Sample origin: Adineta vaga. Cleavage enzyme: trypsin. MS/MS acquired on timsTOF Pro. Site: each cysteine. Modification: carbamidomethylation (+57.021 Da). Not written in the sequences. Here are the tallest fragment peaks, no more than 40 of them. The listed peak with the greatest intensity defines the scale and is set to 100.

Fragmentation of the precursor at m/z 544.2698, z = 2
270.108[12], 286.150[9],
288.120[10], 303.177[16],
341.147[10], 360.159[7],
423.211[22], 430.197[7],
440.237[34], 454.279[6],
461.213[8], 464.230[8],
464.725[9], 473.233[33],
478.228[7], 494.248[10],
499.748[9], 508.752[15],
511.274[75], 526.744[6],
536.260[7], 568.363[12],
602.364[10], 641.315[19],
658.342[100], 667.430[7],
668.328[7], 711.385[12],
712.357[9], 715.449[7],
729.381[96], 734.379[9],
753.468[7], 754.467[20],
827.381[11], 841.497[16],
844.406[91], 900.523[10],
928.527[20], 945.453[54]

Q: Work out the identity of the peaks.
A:
mz,ion
303.177,y2+
440.237,y3+
511.274,y4+
658.342,y5+
729.381,y6+
844.406,y7+
945.453,y8+
473.233,y8++
508.752,y9++
430.197,b5+
286.150,y2-NH3+
423.211,y3-NH3+
494.248,y4-NH3+
641.315,y5-NH3+
712.357,y6-NH3+
827.381,y7-NH3+
464.230,y8-H2O++
499.748,y9-H2O++
341.147,b4-H2O+
270.108,internal-ATD-H2O
288.120,internal-ATD

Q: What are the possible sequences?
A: AATDAFAHQR - secure, 99%

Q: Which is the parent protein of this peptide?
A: NADP-dependent oxidoreductase domain-containing protein (OKA104_LOCUS33577, A0A814P1V1, Adineta steineri), residues 224 to 233.